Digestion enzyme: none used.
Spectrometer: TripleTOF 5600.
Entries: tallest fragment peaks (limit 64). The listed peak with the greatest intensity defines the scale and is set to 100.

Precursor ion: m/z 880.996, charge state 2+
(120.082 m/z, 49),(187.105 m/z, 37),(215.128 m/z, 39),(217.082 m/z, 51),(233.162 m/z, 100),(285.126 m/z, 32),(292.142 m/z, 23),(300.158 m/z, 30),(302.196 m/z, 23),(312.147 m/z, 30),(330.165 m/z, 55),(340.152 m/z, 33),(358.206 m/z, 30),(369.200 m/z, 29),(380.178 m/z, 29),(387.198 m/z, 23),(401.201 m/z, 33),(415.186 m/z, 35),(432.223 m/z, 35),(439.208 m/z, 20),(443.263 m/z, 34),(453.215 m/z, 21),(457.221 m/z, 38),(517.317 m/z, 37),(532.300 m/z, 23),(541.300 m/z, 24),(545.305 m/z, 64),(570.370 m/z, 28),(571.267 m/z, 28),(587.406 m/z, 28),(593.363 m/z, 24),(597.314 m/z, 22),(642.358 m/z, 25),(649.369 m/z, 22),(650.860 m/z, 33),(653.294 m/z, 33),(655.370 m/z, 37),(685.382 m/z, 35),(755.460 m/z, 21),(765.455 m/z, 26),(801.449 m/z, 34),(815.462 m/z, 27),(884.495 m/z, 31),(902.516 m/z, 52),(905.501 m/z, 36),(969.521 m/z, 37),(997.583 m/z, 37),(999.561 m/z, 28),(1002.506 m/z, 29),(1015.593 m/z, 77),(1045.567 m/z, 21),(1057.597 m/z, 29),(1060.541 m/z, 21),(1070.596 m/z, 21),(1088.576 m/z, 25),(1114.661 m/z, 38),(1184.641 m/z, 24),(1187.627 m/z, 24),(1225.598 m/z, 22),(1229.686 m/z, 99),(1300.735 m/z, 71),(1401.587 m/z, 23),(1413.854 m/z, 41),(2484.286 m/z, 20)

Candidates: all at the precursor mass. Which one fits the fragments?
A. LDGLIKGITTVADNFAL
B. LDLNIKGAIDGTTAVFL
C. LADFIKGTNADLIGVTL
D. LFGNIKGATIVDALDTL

D, sequence LFGNIKGATIVDALDTL. Matched fragment ions of the b and y series: 2 for A, 1 for B, 3 for C and 13 for D.

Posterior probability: 99%
Peak identities: a2 = 233.162 | b12 = 1229.686 | b10 = 1015.593 | b13 = 1300.735 | b5 = 545.305 | y3-H2O = 330.165 | b9 = 902.516 | internal-DT = 217.082 | Imm-F = 120.082 | b14 = 1413.854 | b11 = 1114.661 | b10-H2O = 997.583 | a5 = 517.317 | b6-H2O = 655.370 | b4 = 432.223 | b4-NH3 = 415.186 | b8 = 801.449 | y4-H2O = 443.263 | b13++ = 650.860 | internal-ALDT = 401.201 | b9-H2O = 884.495 | internal-DAL = 300.158 | internal-KGAT = 358.206 | b16++ = 815.462 | y11 = 1088.576 | b13-NH3++ = 642.358 | y5 = 532.300 | y11-H2O = 1070.596